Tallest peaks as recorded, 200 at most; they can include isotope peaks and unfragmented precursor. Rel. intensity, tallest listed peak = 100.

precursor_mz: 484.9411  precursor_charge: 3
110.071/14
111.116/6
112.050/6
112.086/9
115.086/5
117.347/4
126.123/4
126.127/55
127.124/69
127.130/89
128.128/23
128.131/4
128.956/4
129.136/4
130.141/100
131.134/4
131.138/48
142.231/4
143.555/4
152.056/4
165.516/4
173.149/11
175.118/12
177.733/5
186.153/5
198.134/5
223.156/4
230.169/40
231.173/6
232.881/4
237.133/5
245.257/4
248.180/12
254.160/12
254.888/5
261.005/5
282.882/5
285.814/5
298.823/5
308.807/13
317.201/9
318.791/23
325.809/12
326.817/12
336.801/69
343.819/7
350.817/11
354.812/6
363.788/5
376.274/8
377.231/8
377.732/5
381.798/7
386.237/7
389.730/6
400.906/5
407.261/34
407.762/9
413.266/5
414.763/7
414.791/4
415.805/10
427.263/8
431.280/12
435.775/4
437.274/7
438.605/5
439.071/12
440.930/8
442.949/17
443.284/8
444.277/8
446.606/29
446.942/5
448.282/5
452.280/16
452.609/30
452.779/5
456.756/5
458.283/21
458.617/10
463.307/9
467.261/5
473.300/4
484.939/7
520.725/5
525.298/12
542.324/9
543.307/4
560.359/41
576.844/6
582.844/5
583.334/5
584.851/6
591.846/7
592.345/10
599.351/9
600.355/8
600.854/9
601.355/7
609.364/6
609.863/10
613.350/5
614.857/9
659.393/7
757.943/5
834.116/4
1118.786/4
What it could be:
1. (tmt)-SRS(ph)PRPSK(tmt), 99%
PTMs: a TMT 6/10/11-plex tag on the N-terminus, phosphorylation on S3 and a TMT 6/10/11-plex tag on K8 | Molecular formula: C53[13C]8H108N17[15N]2O19P | Precursor error: -0.1 ppm | Explained intensity: 45% | Bond coverage: 6 of 7 | Protein: Pre-mRNA-splicing factor CWC25 homolog (CWC25, Q9NXE8) | Residues: 293-300 | Stretches of unproven order: P4-R5
Assignments: 130.14 tag reporter, 127.13 tag reporter, 127.12 tag reporter, 126.13 tag reporter, 131.14 tag reporter, 560.36 y3, 230.17 cleaved tag, 407.26 y5 2+, 128.13 tag reporter, 452.28 p-H3PO4 3+, 112.09 imm(R-NH3), 463.31 y2, 542.32 b3-H3PO4, 407.76 y5 2+ M+1, 317.20 b1, 376.27 y1, 484.94 p 3+, 231.17 cleaved tag M+1, 126.12 tag reporter, 129.14 tag reporter, 473.30 b2, 131.13 tag reporter, 128.13 tag reporter

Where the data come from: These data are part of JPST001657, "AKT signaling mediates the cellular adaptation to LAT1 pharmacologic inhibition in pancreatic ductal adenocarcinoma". Taxon: Homo sapiens. Digestion enzyme: trypsin. Instrument used: Q Exactive.